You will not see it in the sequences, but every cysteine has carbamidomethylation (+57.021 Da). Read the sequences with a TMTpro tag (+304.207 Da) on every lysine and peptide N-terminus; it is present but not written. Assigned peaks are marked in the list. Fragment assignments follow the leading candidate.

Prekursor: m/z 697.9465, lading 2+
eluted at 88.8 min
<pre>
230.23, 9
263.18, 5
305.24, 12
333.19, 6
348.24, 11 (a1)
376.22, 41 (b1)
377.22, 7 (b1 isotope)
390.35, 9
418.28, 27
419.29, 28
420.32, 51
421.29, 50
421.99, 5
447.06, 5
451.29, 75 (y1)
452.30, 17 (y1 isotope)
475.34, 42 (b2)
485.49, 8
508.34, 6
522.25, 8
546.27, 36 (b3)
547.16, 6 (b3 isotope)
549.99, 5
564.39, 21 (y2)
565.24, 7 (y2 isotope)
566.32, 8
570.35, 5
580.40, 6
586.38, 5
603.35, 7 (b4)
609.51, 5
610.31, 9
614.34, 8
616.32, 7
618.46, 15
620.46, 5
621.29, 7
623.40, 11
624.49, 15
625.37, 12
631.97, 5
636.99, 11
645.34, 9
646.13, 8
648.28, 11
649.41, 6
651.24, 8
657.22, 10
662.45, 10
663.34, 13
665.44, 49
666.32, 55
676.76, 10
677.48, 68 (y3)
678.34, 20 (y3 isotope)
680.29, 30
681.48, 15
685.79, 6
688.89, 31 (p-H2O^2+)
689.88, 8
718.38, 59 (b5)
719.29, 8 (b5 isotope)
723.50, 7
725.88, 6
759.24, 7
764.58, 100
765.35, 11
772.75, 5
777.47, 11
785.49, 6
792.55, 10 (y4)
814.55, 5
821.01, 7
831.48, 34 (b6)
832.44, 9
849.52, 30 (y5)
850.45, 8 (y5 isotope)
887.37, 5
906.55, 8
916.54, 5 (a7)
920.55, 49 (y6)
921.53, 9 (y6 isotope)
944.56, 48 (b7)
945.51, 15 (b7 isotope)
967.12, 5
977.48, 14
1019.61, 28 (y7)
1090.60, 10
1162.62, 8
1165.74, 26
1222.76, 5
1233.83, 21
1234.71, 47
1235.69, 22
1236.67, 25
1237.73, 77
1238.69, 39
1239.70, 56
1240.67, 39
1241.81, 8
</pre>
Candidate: AVAGDIIK (firm, 99%)
Elemental formula: C51[13C]14H113N11[15N]4O17; Calculated monoisotopic mass: 1393.8790 Da; Backbone bonds with an ion: 7 of 7; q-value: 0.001; From protein: RPA-related protein RADX (RADX, Q6NSI4); Protein positions: 810-817; Observed mass: 1393.878 Da

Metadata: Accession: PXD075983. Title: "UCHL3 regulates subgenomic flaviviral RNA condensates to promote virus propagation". Sample origin: Homo sapiens. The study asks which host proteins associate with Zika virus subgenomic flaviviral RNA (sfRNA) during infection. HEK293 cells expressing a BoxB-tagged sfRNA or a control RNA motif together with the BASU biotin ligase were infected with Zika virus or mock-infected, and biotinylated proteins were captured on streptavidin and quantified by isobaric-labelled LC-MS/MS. Recorded for this sample: strain: HEK293; material: streptavidin pulldown of cell lysate; extract: biotinylated proteins (BASU proximity labelling, streptavidin enrichment); mixed conditions: ZIKV sfRNA-BoxB or control RNA motif, Zika virus or mock infection. Digestion enzyme: trypsin. Spectra from Q Exactive HF, fragmentation method CID. MS2 resolution: low (0.5 m/z tolerance).